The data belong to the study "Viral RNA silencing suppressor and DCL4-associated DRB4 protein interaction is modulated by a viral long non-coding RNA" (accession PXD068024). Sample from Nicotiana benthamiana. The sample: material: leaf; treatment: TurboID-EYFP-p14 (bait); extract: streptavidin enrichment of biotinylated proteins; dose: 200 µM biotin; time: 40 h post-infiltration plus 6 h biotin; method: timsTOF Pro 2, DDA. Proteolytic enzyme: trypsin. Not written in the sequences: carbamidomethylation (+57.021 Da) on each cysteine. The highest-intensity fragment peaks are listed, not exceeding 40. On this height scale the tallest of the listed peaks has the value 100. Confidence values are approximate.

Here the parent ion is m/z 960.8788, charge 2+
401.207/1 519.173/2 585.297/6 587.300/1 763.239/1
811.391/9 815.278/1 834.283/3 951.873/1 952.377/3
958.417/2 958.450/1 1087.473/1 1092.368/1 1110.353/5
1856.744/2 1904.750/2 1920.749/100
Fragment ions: 401.207 y3 | 519.173 b4 | 585.297 y5 | 763.239 b6 | 811.391 y7 | 834.283 b7 | 951.873 p-H2O 2+ | 952.377 p-NH3 2+ | 958.417 y8 | 1087.473 y9 | 1110.353 b9 | 1920.749 p
Rank 1: M[+31.9898]PEEEDAEM[+15.9949]PEPSPER (40%)
Observed mass: 1919.743 Da